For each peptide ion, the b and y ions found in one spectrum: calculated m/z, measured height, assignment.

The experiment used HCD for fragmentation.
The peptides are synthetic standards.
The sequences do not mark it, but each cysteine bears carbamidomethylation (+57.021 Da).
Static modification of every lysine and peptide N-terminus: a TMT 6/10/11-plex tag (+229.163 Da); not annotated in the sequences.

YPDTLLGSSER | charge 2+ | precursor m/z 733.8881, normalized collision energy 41
x 1292.657, i 0.12, ion b10
x 1074.543, i 0.72, ion y10
x 989.551, i 0.06, ion b7
x 977.490, i 0.18, ion y9
x 932.529, i 0.07, ion b6
x 862.463, i 0.86, ion y8
x 819.445, i 0.33, ion b5
x 761.415, i 0.09, ion y7
x 706.361, i 0.44, ion b4
x 648.331, i 0.15, ion y6
x 605.313, i 0.53, ion b3
x 535.247, i 0.19, ion y5
x 490.286, i 0.07, ion b2
x 478.226, i 0.06, ion y4
x 393.234, i 0.65, ion b1
x 391.194, i 0.09, ion y3
x 381.211, i 0.11, ion y7^2
x 304.162, i 0.10, ion y2
x 175.119, i 1.00, ion y1

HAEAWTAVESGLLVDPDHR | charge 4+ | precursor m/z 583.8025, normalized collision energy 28
x 996.510, i 0.10, ion b7
x 851.437, i 0.40, ion y7
x 824.425, i 0.20, ion b5
x 754.889, i 0.26, ion y14^2
x 741.383, i 0.14, ion b12^2
x 738.353, i 0.57, ion y6
x 704.365, i 0.37, ion y13^2
x 684.841, i 0.17, ion b11^2
x 668.846, i 0.35, ion y12^2
x 638.346, i 0.67, ion b4
x 619.312, i 0.29, ion y11^2
x 612.814, i 0.25, ion b9^2
x 567.309, i 0.23, ion b3
x 554.791, i 0.20, ion y10^2
x 548.293, i 0.28, ion b8^2
x 524.258, i 1.00, ion y4
x 511.275, i 0.07, ion y9^2
x 498.759, i 0.43, ion b7^2
x 463.240, i 0.43, ion b6^2
x 438.266, i 0.10, ion b2
x 426.222, i 0.20, ion y7^2
x 412.716, i 0.24, ion b5^2
x 369.680, i 0.13, ion y6^2
x 367.229, i 0.06, ion b1
x 319.677, i 0.31, ion b4^2
x 312.178, i 0.42, ion y2
x 284.158, i 0.20, ion b3^2
x 262.632, i 0.19, ion y4^2
x 214.106, i 0.07, ion y3^2
x 175.119, i 0.11, ion y1

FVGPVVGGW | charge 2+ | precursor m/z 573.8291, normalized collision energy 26
x 942.561, i 0.73, ion b8
x 885.540, i 0.53, ion b7
x 828.518, i 1.00, ion b6
x 729.450, i 1.00, ion b5
x 533.328, i 0.21, ion b3
x 476.307, i 0.09, ion b2
x 418.208, i 0.17, ion y4
x 377.239, i 0.05, ion b1
x 319.140, i 0.26, ion y3
x 262.119, i 0.42, ion y2
x 205.097, i 0.69, ion y1

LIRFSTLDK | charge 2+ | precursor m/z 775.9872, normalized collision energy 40
x 1175.699, i 1.00, ion b8
x 1060.672, i 0.07, ion b7
x 947.588, i 0.04, ion b6
x 939.535, i 0.19, ion y6
x 792.466, i 0.10, ion y5
x 705.434, i 0.06, ion y4
x 612.439, i 0.17, ion b3
x 604.387, i 0.07, ion y3
x 588.353, i 0.13, ion b8^2
x 548.322, i 0.03, ion y7^2
x 491.303, i 0.13, ion y2
x 456.338, i 0.31, ion b2
x 376.276, i 0.93, ion y1
x 343.254, i 0.47, ion b1

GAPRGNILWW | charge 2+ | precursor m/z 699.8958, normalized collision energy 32
x 1194.694, i 0.05, ion b9
x 1112.600, i 0.01, ion y9
x 1041.563, i 0.04, ion y8
x 1008.615, i 0.26, ion b8
x 895.531, i 0.06, ion b7
x 782.447, i 0.02, ion b6
x 668.404, i 0.01, ion b5
x 611.383, i 0.02, ion b4
x 597.851, i 1.00, ion b9^2
x 504.811, i 0.56, ion b8^2
x 448.269, i 0.12, ion b7^2
x 391.727, i 0.06, ion b6^2
x 391.176, i 0.22, ion y2
x 358.229, i 0.09, ion b2
x 334.706, i 0.02, ion b5^2
x 287.192, i 0.04, ion b1
x 205.097, i 0.09, ion y1

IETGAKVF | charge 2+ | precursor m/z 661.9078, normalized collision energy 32
x 980.561, i 0.42, ion y7
x 851.519, i 0.31, ion y6
x 750.471, i 0.21, ion y5
x 701.403, i 0.12, ion b5
x 693.450, i 0.06, ion y4
x 630.366, i 0.12, ion b4
x 622.413, i 0.13, ion y3
x 579.368, i 1.00, ion b7^2
x 573.345, i 0.18, ion b3
x 529.834, i 0.70, ion b6^2
x 472.297, i 0.47, ion b2
x 343.254, i 0.62, ion b1

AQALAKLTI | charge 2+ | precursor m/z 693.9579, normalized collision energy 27
x 1086.708, i 0.18, ion y8
x 958.650, i 0.13, ion y7
x 887.613, i 0.12, ion y6
x 774.529, i 0.21, ion y5
x 703.492, i 0.13, ion y4
x 684.424, i 0.13, ion b5
x 628.411, i 1.00, ion b8^2
x 613.387, i 0.19, ion b4
x 577.887, i 0.84, ion b7^2
x 521.345, i 0.36, ion b6^2
x 500.303, i 0.11, ion b3
x 429.266, i 0.19, ion b2
x 301.207, i 0.31, ion b1

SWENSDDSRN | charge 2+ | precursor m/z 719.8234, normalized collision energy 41
x 1122.445, i 0.11, ion y9
x 1063.453, i 0.47, ion b7
x 948.426, i 0.27, ion b6
x 833.399, i 0.06, ion b5
x 807.323, i 0.11, ion y7
x 746.367, i 0.23, ion b4
x 693.280, i 0.08, ion y6
x 632.324, i 0.35, ion b3
x 503.282, i 0.25, ion b2
x 491.221, i 0.31, ion y4
x 376.194, i 1.00, ion y3
x 317.202, i 0.42, ion b1
x 133.061, i 0.07, ion y1

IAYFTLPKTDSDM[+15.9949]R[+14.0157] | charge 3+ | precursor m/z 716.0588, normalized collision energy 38
x 1208.614, i 0.03, ion y8
x 938.555, i 0.23, ion b6
x 906.003, i 1.00, ion b12^2
x 902.461, i 0.04, ion y13^2
x 866.943, i 0.03, ion y12^2
x 848.490, i 0.04, ion b11^2
x 825.471, i 0.36, ion b5
x 804.974, i 0.32, ion b10^2
x 747.460, i 0.03, ion b9^2
x 724.423, i 0.34, ion b4
x 696.936, i 0.12, ion b8^2
x 604.811, i 0.11, ion y8^2
x 577.355, i 0.43, ion b3
x 538.229, i 0.10, ion y4
x 414.291, i 0.45, ion b2
x 343.254, i 0.65, ion b1
x 336.170, i 0.58, ion y2
x 189.135, i 0.46, ion y1

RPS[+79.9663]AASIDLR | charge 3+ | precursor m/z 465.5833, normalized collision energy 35
x 745.420, i 0.02, ion y7
x 674.383, i 0.03, ion y6
x 603.346, i 0.07, ion y5
x 554.273, i 0.11, ion b8^2
x 516.314, i 0.02, ion y4
x 440.218, i 0.01, ion b6^2
x 403.230, i 0.04, ion y3
x 396.702, i 0.05, ion b5^2
x 386.271, i 0.02, ion b1
x 325.665, i 0.02, ion b3^2
x 288.203, i 1.00, ion y2
x 242.166, i 0.02, ion b2^2
x 193.639, i 0.02, ion b1^2
x 175.119, i 0.16, ion y1

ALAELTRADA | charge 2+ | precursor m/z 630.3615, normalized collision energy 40
x 959.516, i 0.12, ion y9
x 846.432, i 0.11, ion y8
x 828.503, i 0.10, ion b6
x 775.394, i 0.08, ion y7
x 727.455, i 0.32, ion b5
x 646.352, i 0.17, ion y6
x 614.371, i 1.00, ion b4
x 585.838, i 0.30, ion b9^2
x 533.268, i 0.05, ion y5
x 528.324, i 0.05, ion b8^2
x 492.806, i 0.24, ion b7^2
x 485.328, i 0.39, ion b3
x 432.220, i 0.06, ion y4
x 414.291, i 0.38, ion b2
x 301.207, i 0.67, ion b1
x 276.119, i 0.02, ion y3
x 205.082, i 0.13, ion y2

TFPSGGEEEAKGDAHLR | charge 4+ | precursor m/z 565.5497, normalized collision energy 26
x 1034.499, i 0.05, ion b8
x 905.457, i 0.23, ion b7
x 882.446, i 0.06, ion b13^2
x 842.926, i 0.28, ion y14^2
x 824.933, i 0.02, ion b12^2
x 799.410, i 0.50, ion y13^2
x 796.422, i 0.03, ion b11^2
x 776.414, i 0.37, ion b6
x 770.899, i 0.22, ion y12^2
x 742.389, i 0.19, ion y11^2
x 719.393, i 0.32, ion b5
x 695.693, i 0.02, ion b16^3
x 677.867, i 0.98, ion y10^2
x 668.347, i 0.27, ion y6
x 662.371, i 0.39, ion b4
x 657.999, i 0.03, ion b15^3
x 613.346, i 0.91, ion y9^2
x 611.326, i 0.05, ion y5
x 594.638, i 0.18, ion y15^3
x 562.287, i 0.01, ion y14^3
x 548.825, i 0.81, ion y8^2
x 533.276, i 0.36, ion y13^3
x 514.269, i 0.26, ion y12^3
x 513.306, i 0.42, ion y7^2
x 496.299, i 0.17, ion y4
x 495.262, i 0.11, ion y11^3
x 478.286, i 1.00, ion b2
x 452.247, i 0.18, ion y10^3
x 425.262, i 0.05, ion y3
x 409.233, i 0.08, ion y9^3
x 366.219, i 0.07, ion y8^3
x 342.540, i 0.03, ion y7^3
x 334.677, i 0.05, ion y6^2
x 331.218, i 0.05, ion b1
x 306.167, i 0.01, ion y5^2
x 288.203, i 0.03, ion y2
x 248.653, i 0.15, ion y4^2
x 213.135, i 0.03, ion y3^2
x 175.119, i 0.04, ion y1

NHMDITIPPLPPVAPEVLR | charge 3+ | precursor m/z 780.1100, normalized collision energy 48
x 1284.767, i 0.06, ion y12
x 1187.715, i 0.07, ion y11
x 1090.662, i 0.04, ion y10
x 977.578, i 0.29, ion y9
x 941.471, i 0.04, ion b6
x 880.525, i 0.27, ion y8
x 863.482, i 0.02, ion b14^2
x 840.424, i 0.12, ion b5
x 783.472, i 0.12, ion y7
x 727.339, i 0.78, ion b4
x 684.404, i 0.24, ion y6
x 613.367, i 0.22, ion y5
x 612.313, i 0.17, ion b3
x 516.314, i 0.01, ion y4
x 489.293, i 0.10, ion y9^2
x 481.272, i 0.70, ion b2
x 471.239, i 0.02, ion b6^2
x 440.766, i 0.05, ion y8^2
x 420.715, i 0.03, ion b5^2
x 387.271, i 0.12, ion y3
x 364.173, i 1.00, ion b4^2
x 344.213, i 0.44, ion b1
x 307.187, i 0.02, ion y5^2
x 306.660, i 0.06, ion b3^2
x 288.203, i 0.04, ion y2
x 241.140, i 0.16, ion b2^2
x 175.119, i 0.20, ion y1